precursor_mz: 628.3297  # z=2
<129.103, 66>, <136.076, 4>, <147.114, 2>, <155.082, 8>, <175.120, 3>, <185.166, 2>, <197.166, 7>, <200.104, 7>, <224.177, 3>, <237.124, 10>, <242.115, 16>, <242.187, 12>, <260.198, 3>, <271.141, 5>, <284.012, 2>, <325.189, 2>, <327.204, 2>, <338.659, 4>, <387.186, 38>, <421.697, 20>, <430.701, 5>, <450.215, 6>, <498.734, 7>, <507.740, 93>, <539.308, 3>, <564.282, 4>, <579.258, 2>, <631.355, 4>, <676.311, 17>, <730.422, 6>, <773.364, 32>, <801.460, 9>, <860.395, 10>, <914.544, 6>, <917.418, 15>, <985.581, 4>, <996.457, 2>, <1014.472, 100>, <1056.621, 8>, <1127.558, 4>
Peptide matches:
- KIPGSPPESMGR 99%
PTMs: none | Chemical formula: C53H90N16O17S | Monoisotopic mass: 1254.6391 Da | Share of listed intensity explained: 73% | Bond coverage: 9 of 11 | Protein's organism: Homo sapiens | Measured neutral mass: 1254.645 Da | Residues whose order the peaks leave open: S9-G11
Fragment ions: {"internal PG": 155.082, "y1": 175.120, "b2-H2O": 224.177, "internal PGS": 242.115, "b2": 242.187, "y6^2": 338.659, "y7^2": 387.186, "y8-H2O^2": 421.697, "y8^2": 430.701, "y4": 450.215, "y10-H2O^2": 498.734, "y10^2": 507.740, "y11^2": 564.282, "y5": 579.258, "y6": 676.311, "y7": 773.364, "y8": 860.395, "y9": 917.418, "y10-H2O": 996.457, "y10": 1014.472, "y11": 1127.558}

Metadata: The sample is from Homo sapiens. The data were collected using HCD fragmentation.